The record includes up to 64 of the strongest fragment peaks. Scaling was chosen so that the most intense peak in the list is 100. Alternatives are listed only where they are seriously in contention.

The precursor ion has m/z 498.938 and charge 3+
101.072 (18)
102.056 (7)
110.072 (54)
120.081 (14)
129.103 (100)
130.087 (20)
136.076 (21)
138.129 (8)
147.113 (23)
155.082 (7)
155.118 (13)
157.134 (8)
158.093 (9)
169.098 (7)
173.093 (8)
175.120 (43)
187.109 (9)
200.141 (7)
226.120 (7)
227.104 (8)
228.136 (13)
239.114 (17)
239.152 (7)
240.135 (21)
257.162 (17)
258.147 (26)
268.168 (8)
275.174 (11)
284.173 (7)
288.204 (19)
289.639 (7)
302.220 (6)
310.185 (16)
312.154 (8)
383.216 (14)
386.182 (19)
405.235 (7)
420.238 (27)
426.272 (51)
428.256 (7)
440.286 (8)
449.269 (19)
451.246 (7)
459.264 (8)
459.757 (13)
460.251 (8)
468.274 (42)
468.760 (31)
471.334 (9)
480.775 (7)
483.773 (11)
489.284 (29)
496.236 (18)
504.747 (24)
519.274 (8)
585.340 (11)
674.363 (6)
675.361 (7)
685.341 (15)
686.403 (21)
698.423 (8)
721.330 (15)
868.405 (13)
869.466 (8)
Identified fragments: 147.113 is y1 | 275.174 is y2 | 312.154 is b5^2+ | 504.747 is b9^2+ | 129.103 is y1-H2O | 130.087 is y1-NH3 | 257.162 is y2-H2O | 258.147 is y2-NH3 | 428.256 is y8-NH3^2+ | 226.120 is b2-NH3 | 496.236 is b9-NH3^2+ | 101.072 is Imm-Q | 110.072 is Imm-H
Rank 1: KNQDHGTINLVQK (good, 90%)
Chemical formula: C63H107N21O21
Theoretical neutral mass: 1493.7950 Da
Bond coverage: 4 of 12
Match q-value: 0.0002
Residues the ladder does not order: K1-H5, G6-N9, L10-V11

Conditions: The specimen is from Neurospora crassa. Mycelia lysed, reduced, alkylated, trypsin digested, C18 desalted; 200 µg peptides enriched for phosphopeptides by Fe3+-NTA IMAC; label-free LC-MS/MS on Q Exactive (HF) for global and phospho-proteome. Conditions of this sample: strain: FGSC 2489; genotype: wild type; medium: Vogel's salts, pre-grown on 2% sucrose; treatment: cellobiose; dose: 0.5%; time: 2 minute. The peptides come from proteins digested with trypsin.